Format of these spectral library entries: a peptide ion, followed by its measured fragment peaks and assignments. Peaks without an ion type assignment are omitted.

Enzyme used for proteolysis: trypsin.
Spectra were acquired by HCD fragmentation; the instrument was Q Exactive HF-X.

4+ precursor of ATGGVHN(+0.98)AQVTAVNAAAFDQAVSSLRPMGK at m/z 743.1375
mz:101.073 int:852 "immonium Q"
mz:120.082 int:1216 "immonium F"
mz:143.083 int:679 "internal-AA"
mz:143.120 int:1315 "internal-AV-CO"
mz:145.099 int:3095 "a(2)"
mz:158.094 int:2210 "internal-NA-CO"
mz:171.115 int:919 "internal-AV"
mz:173.094 int:4428 "b(2)"
mz:186.090 int:3913 "internal-NA"
mz:204.136 int:1082 "y(2)"
mz:212.104 int:839 "b(3)-H2O"
mz:214.121 int:2424 "internal-VN"
mz:257.128 int:2863 "internal-NAA"
mz:272.164 int:726 "internal-VTA"
mz:285.159 int:2182 "internal-AVN"
mz:315.133 int:775 "internal-N(+0.98)AQ"
mz:328.165 int:2429 "internal-NAAA"
mz:334.143 int:740 "internal-AFD"
mz:356.197 int:1101 "internal-AVNA"
mz:410.201 int:944 "b(9)-H2O 2+"
mz:419.204 int:1539 "b(9) 2+"
mz:432.233 int:3940 "y(4)"
mz:459.730 int:1050 "b(10)-H2O 2+"
mz:462.203 int:823 "internal-AFDQ"
mz:468.738 int:1682 "b(10) 2+"
mz:505.254 int:980 "b(6)-H2O"
mz:510.256 int:7738 "b(11)-H2O 2+"
mz:519.261 int:3723 "b(11) 2+"
mz:523.265 int:1802 "b(6)"
mz:545.775 int:5043 "b(12)-H2O 2+"
mz:554.780 int:2898 "b(12) 2+"
mz:578.823 int:976 "y(11)-NH3 2+"
mz:588.338 int:2141 "y(5)"
mz:638.302 int:1233 "b(7)"
mz:644.845 int:2106 "y(12) 2+"
mz:661.341 int:1039 "b(14) 2+"
mz:696.856 int:2802 "b(15) 2+"
mz:701.425 int:992 "y(6)"
mz:709.335 int:1565 "b(8)"
mz:718.382 int:4523 "y(13) 2+"
mz:753.900 int:7094 "y(14) 2+"
mz:788.457 int:2384 "y(7)"
mz:789.420 int:9843 "y(15) 2+"
mz:824.938 int:5317 "y(16) 2+"
mz:837.395 int:5610 "b(9)"
mz:873.445 int:1542 "y(17)-NH3 2+"
mz:875.488 int:7504 "y(8)"
mz:881.959 int:9999 "y(17) 2+"
mz:922.982 int:745 "y(18)-NH3 2+"
mz:931.494 int:3899 "y(18) 2+"
mz:936.465 int:4321 "b(10)"
mz:958.502 int:727 "y(19)-NH3 2+"
mz:967.013 int:2317 "y(19) 2+"
mz:974.557 int:4104 "y(9)"
mz:1009.515 int:937 "a(11)"
mz:1017.539 int:2075 "y(20) 2+"
mz:1019.506 int:1391 "b(11)-H2O"
mz:1037.510 int:1338 "b(11)"
mz:1045.594 int:3078 "y(10)"
mz:1082.528 int:688 "b(23)-H2O 2+"
mz:1090.542 int:1411 "b(12)-H2O"
mz:1108.549 int:4770 "b(12)"
mz:1173.650 int:2204 "y(11)"
mz:1207.620 int:1411 "b(13)"
mz:1288.681 int:2190 "y(12)"
mz:1435.753 int:1412 "y(13)"
mz:1506.797 int:1295 "y(14)"
Est. probability: 98%

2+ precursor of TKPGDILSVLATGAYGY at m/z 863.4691
mz:136.078 int:9999 "immonium Y"
mz:182.084 int:2629 "y(1)"
mz:212.143 int:839 "b(2)-H2O"
mz:221.095 int:2235 "y(2)-H2O"
mz:230.118 int:1138 "internal-ATG"
mz:230.153 int:2583 "b(2)"
mz:239.106 int:3215 "y(2)"
mz:270.111 int:896 "internal-PGD"
mz:284.201 int:924 "internal-VLA"
mz:292.132 int:933 "internal-GAY"
mz:301.154 int:686 "internal-ATGA"
mz:349.157 int:635 "internal-GAYG"
mz:383.197 int:645 "internal-PGDI"
mz:402.170 int:4211 "y(3)"
mz:496.283 int:1258 "internal-PGDIL"
mz:512.813 int:720 "b(10) 2+"
mz:618.366 int:1782 "b(13)-H2O 2+"
mz:618.856 int:972 "b(13)-NH3 2+"
mz:627.372 int:615 "b(13) 2+"
mz:631.282 int:1103 "y(6)"
mz:653.878 int:1000 "b(14)-H2O 2+"
mz:662.885 int:658 "b(14) 2+"
mz:702.325 int:570 "y(7)"
mz:725.425 int:568 "b(7)"
mz:911.530 int:1489 "b(9)"
mz:1024.613 int:1815 "b(10)"
mz:1095.643 int:2210 "b(11)"
mz:1196.690 int:698 "b(12)"
mz:1236.689 int:1417 "b(13)-NH3"
mz:1253.730 int:815 "b(13)"
mz:1306.740 int:670 "b(14)-H2O"
mz:1324.765 int:2981 "b(14)"
Est. probability: 98%